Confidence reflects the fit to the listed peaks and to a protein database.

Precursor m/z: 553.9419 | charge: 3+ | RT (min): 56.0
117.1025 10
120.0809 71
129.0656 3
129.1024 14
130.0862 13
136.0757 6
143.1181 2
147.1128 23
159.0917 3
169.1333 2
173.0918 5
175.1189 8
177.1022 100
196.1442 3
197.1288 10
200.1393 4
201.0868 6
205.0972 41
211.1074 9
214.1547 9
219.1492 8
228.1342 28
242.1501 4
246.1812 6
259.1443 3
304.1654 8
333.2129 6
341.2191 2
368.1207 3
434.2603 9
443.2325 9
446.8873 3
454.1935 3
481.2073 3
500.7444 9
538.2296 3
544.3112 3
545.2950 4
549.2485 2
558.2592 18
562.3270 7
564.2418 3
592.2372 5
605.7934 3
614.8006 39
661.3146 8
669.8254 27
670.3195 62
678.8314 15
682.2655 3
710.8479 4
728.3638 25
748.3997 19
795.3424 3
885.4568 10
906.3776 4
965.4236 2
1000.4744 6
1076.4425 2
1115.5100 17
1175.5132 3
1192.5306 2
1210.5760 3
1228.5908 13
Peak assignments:
147.1128 y1 +K
246.1812 y2 +V
333.2129 y3 +S
434.2603 y4 +T
748.3997 y6 +WQ
885.4568 y7 +H
443.2325 y7^2+
500.7444 y8^2+ +D
1115.5100 y9 +D
558.2592 y9^2+
1228.5908 y10 +I
614.8006 y10^2+
678.8314 y11^2+ +Q
728.3638 y12^2+ +V
205.0972 b2 +GF
304.1654 b3 +V
129.1024 y1-H2O
130.0862 y1-NH3
544.3112 y5-H2O
545.2950 y5-NH3
549.2485 y9-H2O^2+
1210.5760 y10-H2O
605.7934 y10-H2O^2+
669.8254 y11-H2O^2+
670.3195 y11-NH3^2+
177.1022 a2
200.1393 internal-VQ-CO
214.1547 internal-QI-CO
228.1342 internal-VQ
242.1501 internal-QI
341.2191 internal-VQI
368.1207 internal-DDH
481.2073 internal-IDDH
120.0809 imm. F
159.0917 imm. W
Likeliest peptide: GFVQIDDHWQTSVK
Chance of being right: 99%
Formula: C75H110N20O23
Calculated mass: 1658.8053 Da
Mass error: -0.8 ppm
Backbone bonds with an ion: 11 of 13
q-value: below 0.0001
Protein match: Dihydrolipoyl dehydrogenase (Pden_0551, A1AZG9)
Location: 291-304
Protein's organism: Paracoccus denitrificans

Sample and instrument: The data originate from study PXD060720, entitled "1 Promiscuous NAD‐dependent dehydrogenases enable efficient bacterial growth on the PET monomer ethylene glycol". organism=Paracoccus denitrificans SD1. Digestion was done with trypsin. Instrument: Orbitrap Exploris 480 (fragmentation by HCD).